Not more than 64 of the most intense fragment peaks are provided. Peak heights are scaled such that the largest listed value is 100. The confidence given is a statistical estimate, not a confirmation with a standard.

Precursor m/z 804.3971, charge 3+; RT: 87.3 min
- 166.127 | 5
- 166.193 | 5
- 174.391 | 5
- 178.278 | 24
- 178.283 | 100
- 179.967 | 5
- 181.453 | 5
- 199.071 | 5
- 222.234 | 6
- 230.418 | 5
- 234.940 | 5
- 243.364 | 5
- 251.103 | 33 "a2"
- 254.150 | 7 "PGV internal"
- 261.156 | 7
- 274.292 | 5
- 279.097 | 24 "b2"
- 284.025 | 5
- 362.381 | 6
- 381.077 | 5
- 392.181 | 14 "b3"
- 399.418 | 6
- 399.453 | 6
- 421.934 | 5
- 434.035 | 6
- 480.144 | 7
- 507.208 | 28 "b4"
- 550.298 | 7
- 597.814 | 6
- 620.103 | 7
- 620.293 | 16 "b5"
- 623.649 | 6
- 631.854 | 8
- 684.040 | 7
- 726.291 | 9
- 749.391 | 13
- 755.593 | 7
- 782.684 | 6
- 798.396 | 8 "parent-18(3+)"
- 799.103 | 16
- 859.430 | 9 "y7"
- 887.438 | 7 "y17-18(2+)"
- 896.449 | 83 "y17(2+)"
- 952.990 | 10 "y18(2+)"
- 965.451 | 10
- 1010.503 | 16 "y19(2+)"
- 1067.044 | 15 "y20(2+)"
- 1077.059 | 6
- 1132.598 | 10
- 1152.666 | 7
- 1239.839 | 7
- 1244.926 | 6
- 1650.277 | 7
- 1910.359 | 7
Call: DYLDIPGVSSSASFLFGEEHLK (low, 60%)

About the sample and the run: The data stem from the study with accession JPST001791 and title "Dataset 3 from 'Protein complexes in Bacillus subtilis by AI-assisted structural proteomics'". The sample is from Bacillus subtilis subsp. subtilis str. 168. Cells crosslinked in suspension with DSSO, lysed; soluble proteome fractionated by protein SEC into pools; tryptic digestion; crosslinked peptides enriched by SCX and separated by peptide SEC; Orbitrap Fusion Lumos or Q Exactive HF LC-MS/MS. Proteins were proteolysed with trypsin. Source instrument: Orbitrap Fusion Lumos.